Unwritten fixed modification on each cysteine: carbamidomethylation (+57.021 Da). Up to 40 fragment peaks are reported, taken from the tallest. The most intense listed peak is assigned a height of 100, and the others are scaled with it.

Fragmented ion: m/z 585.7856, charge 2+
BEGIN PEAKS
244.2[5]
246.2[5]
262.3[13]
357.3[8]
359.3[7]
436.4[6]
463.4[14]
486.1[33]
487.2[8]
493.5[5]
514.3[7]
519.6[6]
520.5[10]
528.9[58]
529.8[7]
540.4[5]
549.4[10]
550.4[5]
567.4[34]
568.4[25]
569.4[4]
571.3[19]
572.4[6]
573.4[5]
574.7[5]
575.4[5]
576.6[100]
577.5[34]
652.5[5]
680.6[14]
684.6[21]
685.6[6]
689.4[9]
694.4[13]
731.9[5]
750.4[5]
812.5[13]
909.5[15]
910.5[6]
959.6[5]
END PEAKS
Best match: NMLQIGHDSR (confident, 99%)
Chemical formula: C47H79N17O16S; Theoretical neutral mass: 1169.5611 Da; Matched intensity: 50%; Cleavages seen: 7 of 9; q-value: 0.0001; Measured neutral mass: 1169.557 Da; Residues the ladder does not order: H7-D8, S9-R10
Ions assigned: 262.3 [y2], 514.3 [y4], 571.3 [y5], 684.6 [y6], 812.5 [y7], 463.4 [y8++], 528.9 [y9++], 246.2 [b2], 909.5 [b8], 244.2 [y2-H2O], 576.6 [parent-H2O++], 685.6 [y6 isotope], 910.5 [b8 isotope]

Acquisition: The material is from Magallana gigas. Experimental condition: material: gill mitochondria; extract: phosphoprotein-enriched mitochondrial proteins. The proteins had been digested by trypsin. The fragment scans are low resolution (about ±0.5 m/z).